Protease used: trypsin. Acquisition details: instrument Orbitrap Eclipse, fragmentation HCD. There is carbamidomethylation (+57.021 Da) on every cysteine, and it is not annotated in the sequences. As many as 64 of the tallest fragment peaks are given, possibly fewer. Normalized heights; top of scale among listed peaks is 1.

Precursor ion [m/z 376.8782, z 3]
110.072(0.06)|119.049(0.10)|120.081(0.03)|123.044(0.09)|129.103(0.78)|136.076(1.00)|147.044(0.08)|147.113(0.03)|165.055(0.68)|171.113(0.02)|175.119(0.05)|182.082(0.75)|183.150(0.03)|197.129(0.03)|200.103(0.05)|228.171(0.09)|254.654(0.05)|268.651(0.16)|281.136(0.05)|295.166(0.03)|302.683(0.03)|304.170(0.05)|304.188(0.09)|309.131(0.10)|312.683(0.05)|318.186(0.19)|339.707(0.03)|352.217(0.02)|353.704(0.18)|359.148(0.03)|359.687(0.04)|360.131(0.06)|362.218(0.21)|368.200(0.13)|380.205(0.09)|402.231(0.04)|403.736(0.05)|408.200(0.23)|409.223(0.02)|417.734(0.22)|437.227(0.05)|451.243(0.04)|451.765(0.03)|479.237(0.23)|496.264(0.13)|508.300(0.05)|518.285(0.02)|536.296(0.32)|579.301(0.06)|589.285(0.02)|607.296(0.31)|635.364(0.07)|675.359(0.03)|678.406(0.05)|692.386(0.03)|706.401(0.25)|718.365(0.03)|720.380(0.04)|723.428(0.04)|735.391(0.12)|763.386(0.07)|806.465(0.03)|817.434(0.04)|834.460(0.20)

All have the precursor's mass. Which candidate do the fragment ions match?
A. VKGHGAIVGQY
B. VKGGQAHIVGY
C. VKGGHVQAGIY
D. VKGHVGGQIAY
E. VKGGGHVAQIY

E fits best.

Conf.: almost certain, 98%
Assignments:
110.072 → H immonium
136.076 → Y immonium
171.113 → int(VA)
182.082 → y1
200.103 → int(AQ)
228.171 → b2
268.651 → b6(2+)
295.166 → y2
309.131 → int(GGGH)
318.186 → b7(2+)
353.704 → b8(2+)
409.223 → b9-NH3(2+)
417.734 → b9(2+)
508.300 → a6
518.285 → b6-H2O
536.296 → b6
635.364 → b7
678.406 → a8
706.401 → b8
806.465 → a9
817.434 → b9-NH3
834.460 → b9